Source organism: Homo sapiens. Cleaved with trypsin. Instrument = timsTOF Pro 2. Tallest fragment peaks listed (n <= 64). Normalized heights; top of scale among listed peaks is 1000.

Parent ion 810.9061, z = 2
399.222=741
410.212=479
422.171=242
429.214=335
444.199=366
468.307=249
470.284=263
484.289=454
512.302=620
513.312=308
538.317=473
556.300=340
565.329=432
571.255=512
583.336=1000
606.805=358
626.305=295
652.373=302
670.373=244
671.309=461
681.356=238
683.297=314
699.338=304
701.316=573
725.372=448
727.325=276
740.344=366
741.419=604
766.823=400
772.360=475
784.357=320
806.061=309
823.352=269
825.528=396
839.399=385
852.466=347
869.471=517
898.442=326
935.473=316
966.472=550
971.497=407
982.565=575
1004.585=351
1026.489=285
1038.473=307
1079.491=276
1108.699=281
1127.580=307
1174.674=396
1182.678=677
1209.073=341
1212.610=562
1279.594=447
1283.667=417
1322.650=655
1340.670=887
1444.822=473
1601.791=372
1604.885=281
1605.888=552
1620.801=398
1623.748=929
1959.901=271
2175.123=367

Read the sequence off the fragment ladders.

The 2+ precursor ion, m/z 810.9061, has neutral mass 1619.798 Da.

b ladder (N-terminus first), start = proton (1.007):
b? 399.222: +398.215 = an open gap
b? 512.302: +113.080 = L/I
b? 583.336: +71.034 = A
b? 670.373: +87.037 = S
b? 741.419: +71.046 = A
b? 869.471: +128.052 = Q
b? 982.565: +113.094 = L/I
b? 1212.610: +230.045 = possibly D + D
b? 1283.667: +71.057 = A
b? 1340.670: +57.003 = G
Gap from the last b ion to MH+ - H2O: 262.12 = a gap, perhaps V + Y

Partial sequence: [398.215]LASAQL[230.045]AG[262.12]. L is written for L/I.

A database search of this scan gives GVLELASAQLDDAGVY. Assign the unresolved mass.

398.215 Da is GVLE, whose residues add up to 398.217.
230.045 Da is DD, whose residues add up to 230.054.
262.12 Da is VY, whose residues add up to 262.132.
The whole peptide comes to 1619.804 Da, against 1619.798 measured.

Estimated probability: 0.99
Marked peaks: 399.222: b(4), 512.302: b(5), 565.329: b(6)-H2O, 583.336: b(6), 652.373: b(7)-H2O, 670.373: b(7), 741.419: b(8), 869.471: b(9), 982.565: b(10), 1038.473: y(10), 1212.610: b(12), 1283.667: b(13), 1322.650: b(14)-H2O, 1340.670: b(14), 1620.801: p